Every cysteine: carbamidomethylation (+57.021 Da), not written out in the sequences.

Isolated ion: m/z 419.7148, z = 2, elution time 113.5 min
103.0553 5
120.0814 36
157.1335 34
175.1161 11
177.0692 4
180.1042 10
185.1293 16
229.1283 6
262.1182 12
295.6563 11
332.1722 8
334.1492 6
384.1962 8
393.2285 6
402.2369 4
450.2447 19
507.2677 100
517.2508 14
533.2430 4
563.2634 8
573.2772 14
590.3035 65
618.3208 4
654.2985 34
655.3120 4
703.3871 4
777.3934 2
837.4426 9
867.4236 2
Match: ALM[Oxidation]GGFAR (99%)
Modified residues: oxidation on M3
Calculated monoisotopic mass: 837.4167 Da
From protein: ATP synthase epsilon chain, chloroplastic (atpE, P09468)
Protein positions: 61-68
Taxon: Arabidopsis thaliana
Termini: one end was not made by the enzyme
Order not fixed by the main ion series: F6-A7
Peak annotations:
y5+	507.27
y6-CH4SO+	590.30
immonium F	120.08
a2+	157.13
y6+	654.30
y4+	450.24
b2+	185.13
internal-GGF	262.12
y1+	175.12
y7++	384.20
y2-NH3+	229.13
y3+	393.23
y7-CH4SO+	703.39

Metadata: The material is from Arabidopsis thaliana. Phosphopeptide-enriched protein digests from Arabidopsis plants analysed by LC-MS/MS on a TripleTOF 5600. Proteolysis: trypsin. Spectrometer: TripleTOF 5600.